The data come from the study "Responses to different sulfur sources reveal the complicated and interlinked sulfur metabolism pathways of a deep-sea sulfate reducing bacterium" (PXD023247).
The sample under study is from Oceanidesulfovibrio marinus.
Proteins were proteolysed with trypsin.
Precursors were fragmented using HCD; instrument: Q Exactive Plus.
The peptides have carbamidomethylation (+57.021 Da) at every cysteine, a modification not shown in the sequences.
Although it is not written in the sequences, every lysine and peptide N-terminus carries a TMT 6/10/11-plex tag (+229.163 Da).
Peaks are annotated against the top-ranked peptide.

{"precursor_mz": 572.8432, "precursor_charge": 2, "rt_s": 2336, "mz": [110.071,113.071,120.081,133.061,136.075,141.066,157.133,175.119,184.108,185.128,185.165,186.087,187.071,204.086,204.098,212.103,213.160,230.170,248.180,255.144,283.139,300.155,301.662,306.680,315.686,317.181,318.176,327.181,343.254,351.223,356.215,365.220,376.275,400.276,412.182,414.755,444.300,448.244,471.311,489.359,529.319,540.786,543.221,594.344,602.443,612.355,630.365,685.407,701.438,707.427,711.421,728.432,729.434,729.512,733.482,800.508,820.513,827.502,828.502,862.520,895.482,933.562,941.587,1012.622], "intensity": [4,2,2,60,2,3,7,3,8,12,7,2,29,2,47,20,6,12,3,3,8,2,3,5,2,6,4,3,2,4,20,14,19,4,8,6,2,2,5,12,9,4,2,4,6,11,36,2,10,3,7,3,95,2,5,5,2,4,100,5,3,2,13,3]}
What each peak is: [(133.061, "y1 +N"), (204.098, "y2 +A"), (317.181, "y3 +I"), (400.276, "b2 +GI"), (529.319, "b3 +E"), (630.365, "b4 +T"), (729.434, "b5 +V"), (828.502, "b6 +V"), (941.587, "b7 +I"), (1012.622, "b8 +A"), (186.087, "y2-H2O"), (187.071, "y2-NH3"), (300.155, "y3-NH3"), (612.355, "b4-H2O"), (711.421, "b5-H2O"), (701.438, "a5"), (800.508, "a6"), (157.133, "IA-CO internal"), (185.128, "IA internal"), (185.165, "VI-CO internal"), (213.160, "VI internal"), (230.170, "whole tag")]
Best candidate: GIETVVIAN (very high, 99%)
PTMs: only the fixed ones
Chemical formula: C48[13C]4H90N11[15N]O16
Precursor mass error: +1.4 ppm
Bonds covered: 7 of 8
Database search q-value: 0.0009
Peptide ends: one end was not made by the enzyme
Order taken from the database: G1-I2